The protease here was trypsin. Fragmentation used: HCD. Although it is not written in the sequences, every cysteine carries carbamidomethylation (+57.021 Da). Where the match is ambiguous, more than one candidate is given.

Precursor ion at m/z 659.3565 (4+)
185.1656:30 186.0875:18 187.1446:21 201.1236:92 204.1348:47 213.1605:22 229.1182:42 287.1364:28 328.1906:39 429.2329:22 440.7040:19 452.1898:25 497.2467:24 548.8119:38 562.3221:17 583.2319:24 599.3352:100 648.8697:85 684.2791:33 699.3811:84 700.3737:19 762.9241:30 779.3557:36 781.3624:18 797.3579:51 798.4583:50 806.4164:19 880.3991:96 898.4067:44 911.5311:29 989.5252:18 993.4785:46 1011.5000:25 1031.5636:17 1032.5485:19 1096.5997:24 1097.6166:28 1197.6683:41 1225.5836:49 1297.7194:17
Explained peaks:
  204.1348 y_2
  562.3221 y_6
  699.3811 y_7
  798.4583 y_8
  911.5311 y_9
  548.8119 y_11^2
  1197.6683 y_12
  599.3352 y_12^2
  648.8697 y_13^2
  762.9241 y_15^2
  452.1898 b_4
  583.2319 b_5
  684.2791 b_6
  797.3579 b_7
  898.4067 b_8
  1011.5000 b_9
  1225.5836 b_11
  779.3557 b_7-18
  880.3991 b_8-18
  440.7040 b_8-18^2
  993.4785 b_9-18
  497.2467 b_9-18^2
  287.1364 a_3
  185.1656 int LV-28
  186.0875 int GQ
  201.1236 int VT
  213.1605 int LV
  229.1182 int DI
  328.1906 int LVD
  429.2329 int TLVD
Call: ADQHMTITLVDIVTGQIVHSASIGK (0.99)
Chemical formula: C114H192N32O37S; Theoretical neutral mass: 2633.3847 Da; Explained intensity: 87%; Bond coverage: 16 of 24; Observed mass: 2633.397 Da; Stretches of unproven order: A1-H4, G15-Q16, S20-I23, G24-K25